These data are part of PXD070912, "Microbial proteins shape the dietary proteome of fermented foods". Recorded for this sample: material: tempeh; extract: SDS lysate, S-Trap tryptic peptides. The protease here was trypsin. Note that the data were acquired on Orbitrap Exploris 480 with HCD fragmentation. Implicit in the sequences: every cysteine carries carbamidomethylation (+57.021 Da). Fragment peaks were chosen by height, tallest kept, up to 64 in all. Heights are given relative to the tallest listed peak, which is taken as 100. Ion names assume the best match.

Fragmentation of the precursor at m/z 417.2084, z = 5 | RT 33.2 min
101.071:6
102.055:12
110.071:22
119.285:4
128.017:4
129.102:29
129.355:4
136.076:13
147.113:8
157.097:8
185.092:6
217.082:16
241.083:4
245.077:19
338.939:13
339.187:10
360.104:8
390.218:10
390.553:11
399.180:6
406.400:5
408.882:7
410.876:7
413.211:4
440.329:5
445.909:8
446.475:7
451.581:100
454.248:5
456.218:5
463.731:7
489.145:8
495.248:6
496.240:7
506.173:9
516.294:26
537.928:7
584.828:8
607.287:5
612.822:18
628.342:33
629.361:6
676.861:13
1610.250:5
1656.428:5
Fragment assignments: 147.113 is y(1); 516.294 is y(9)(2+); 584.828 is y(10)(2+); 390.218 is y(10)(3+); 628.342 is y(11)(2+); 676.861 is y(12)(2+); 451.581 is y(12)(3+); 245.077 is b(2); 360.104 is b(3); 489.145 is b(4); 129.102 is y(1)-H2O; 217.082 is a(2); 157.097 is int PS-CO; 185.092 is int PS; 101.071 is Q immonium; 102.055 is E immonium; 110.071 is H immonium; 390.553 is y(10)(3+) 13C
ID: DEDEQIPSHPPRRPSHGK
Estimated confidence: very likely
Mods: none
Elemental formula: C87H136N30O30
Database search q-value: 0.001
Specificity: one end was not made by the enzyme